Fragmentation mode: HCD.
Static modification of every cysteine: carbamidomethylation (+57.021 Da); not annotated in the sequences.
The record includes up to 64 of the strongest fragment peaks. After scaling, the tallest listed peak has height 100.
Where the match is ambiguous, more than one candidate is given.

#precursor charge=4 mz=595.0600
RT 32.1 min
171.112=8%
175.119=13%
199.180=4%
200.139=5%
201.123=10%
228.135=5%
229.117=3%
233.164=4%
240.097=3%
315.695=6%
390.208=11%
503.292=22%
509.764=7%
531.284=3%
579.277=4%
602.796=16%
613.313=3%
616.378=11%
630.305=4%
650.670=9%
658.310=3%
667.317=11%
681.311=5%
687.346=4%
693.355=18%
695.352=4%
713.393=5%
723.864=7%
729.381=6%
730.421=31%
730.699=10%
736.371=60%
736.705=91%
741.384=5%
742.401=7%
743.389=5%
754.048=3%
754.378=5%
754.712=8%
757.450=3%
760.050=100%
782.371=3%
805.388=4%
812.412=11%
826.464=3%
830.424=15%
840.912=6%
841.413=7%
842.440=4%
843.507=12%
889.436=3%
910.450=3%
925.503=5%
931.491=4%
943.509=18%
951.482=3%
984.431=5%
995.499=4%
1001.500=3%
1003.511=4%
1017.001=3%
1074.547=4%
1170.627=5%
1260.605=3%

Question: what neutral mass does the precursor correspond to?
2376.211 Da. Working: subtract the proton mass 1.00728 from the m/z, then multiply by 4.

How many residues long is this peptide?
19 amino acid residues.

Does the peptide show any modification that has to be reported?
No, there is none to report.

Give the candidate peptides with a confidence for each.
1. VAEQLRAYLEGECVEWLRR	99%

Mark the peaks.
175.12: y1; 315.70: y4^2; 509.76: y7^2; 602.80: y9^2; 667.32: y10^2; 723.86: y11^2; 805.39: y12^2; 840.91: y13^2; 650.67: y15^3; 693.36: y16^3; 736.37: y17^3; 760.05: y18^3; 171.11: b2; 931.49: b8; 742.40: y5-NH3; 1001.50: y7-NH3; 658.31: y10-H2O^2; 910.45: y14-NH3^2; 201.12: internal-VE-CO; 229.12: internal-VE; 736.71: y17^3 M+1; 841.41: y13^2 M+1

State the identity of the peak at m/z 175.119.
The ion observed at m/z 175.119 is y1. It represents the last residue (R), charge 1+.

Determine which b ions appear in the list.
b2 and b8.